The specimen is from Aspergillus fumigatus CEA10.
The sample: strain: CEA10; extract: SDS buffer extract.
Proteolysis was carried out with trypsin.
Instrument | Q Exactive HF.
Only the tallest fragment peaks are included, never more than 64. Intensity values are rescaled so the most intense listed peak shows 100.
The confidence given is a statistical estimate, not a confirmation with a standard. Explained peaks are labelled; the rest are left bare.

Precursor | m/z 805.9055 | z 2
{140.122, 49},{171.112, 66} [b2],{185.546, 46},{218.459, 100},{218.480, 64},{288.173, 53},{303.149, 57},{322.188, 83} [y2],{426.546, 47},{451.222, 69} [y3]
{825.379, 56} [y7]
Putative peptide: VAVNTTTVTASDEFR
How sure: 0.90
Also possible: none
Modified residues: none
Elemental formula: C68H111N19O26
Error: +1.0 ppm
Bonds covered: 4 of 14
From protein: Activator of Hsp90 ATPase AHSA1-like N-terminal domain-containing protein (KXV57_006690, A0A8H4HWW4)
Residues: 189-203
Taxon: Aspergillus fumigatus
Neutral mass: 1609.796 Da